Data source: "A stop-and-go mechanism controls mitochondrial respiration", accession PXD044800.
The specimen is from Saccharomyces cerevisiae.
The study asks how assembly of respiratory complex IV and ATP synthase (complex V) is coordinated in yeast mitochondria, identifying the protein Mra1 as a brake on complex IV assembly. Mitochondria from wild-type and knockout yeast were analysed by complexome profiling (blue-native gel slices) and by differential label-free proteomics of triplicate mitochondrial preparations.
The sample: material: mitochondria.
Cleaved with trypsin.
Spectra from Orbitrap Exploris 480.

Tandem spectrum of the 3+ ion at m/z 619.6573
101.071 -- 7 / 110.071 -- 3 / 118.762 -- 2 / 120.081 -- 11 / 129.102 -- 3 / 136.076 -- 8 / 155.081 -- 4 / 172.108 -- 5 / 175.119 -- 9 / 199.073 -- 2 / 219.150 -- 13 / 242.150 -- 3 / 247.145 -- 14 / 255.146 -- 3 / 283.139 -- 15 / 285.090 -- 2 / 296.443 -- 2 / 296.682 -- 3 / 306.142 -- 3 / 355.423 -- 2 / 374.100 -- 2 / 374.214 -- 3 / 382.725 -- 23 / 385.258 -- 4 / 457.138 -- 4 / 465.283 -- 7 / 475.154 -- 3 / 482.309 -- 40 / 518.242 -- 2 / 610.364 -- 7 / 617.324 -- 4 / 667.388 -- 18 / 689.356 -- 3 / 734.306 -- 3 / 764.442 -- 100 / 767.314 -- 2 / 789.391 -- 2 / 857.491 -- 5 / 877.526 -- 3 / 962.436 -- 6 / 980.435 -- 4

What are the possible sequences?
VFLQEM[+15.9949]DTLPGQPPLR, 99%

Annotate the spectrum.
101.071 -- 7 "Imm-Q" / 110.071 -- 3 "?" / 118.762 -- 2 "?" / 120.081 -- 11 "Imm-F" / 129.102 -- 3 "?" / 136.076 -- 8 "?" / 155.081 -- 4 "int PG" / 172.108 -- 5 "?" / 175.119 -- 9 "y1" / 199.073 -- 2 "?" / 219.150 -- 13 "a2" / 242.150 -- 3 "int LQ" / 247.145 -- 14 "b2" / 255.146 -- 3 "?" / 283.139 -- 15 "int PGQ" / 285.090 -- 2 "?" / 296.443 -- 2 "?" / 296.682 -- 3 "?" / 306.142 -- 3 "?" / 355.423 -- 2 "?" / 374.100 -- 2 "?" / 374.214 -- 3 "y7-NH3++" / 382.725 -- 23 "y7++" / 385.258 -- 4 "y3" / 457.138 -- 4 "?" / 465.283 -- 7 "y4-NH3" / 475.154 -- 3 "?" / 482.309 -- 40 "y4" / 518.242 -- 2 "?" / 610.364 -- 7 "y5" / 617.324 -- 4 "b5" / 667.388 -- 18 "y6" / 689.356 -- 3 "?" / 734.306 -- 3 "?" / 764.442 -- 100 "y7" / 767.314 -- 2 "?" / 789.391 -- 2 "?" / 857.491 -- 5 "?" / 877.526 -- 3 "y8" / 962.436 -- 6 "b8-H2O" / 980.435 -- 4 "b8"

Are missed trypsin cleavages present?
None.

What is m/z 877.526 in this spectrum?
The peak at m/z 877.526 is y8: the last 8 residues (LPGQPPLR), charge 1+.

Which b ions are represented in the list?
b2, b5 and b8.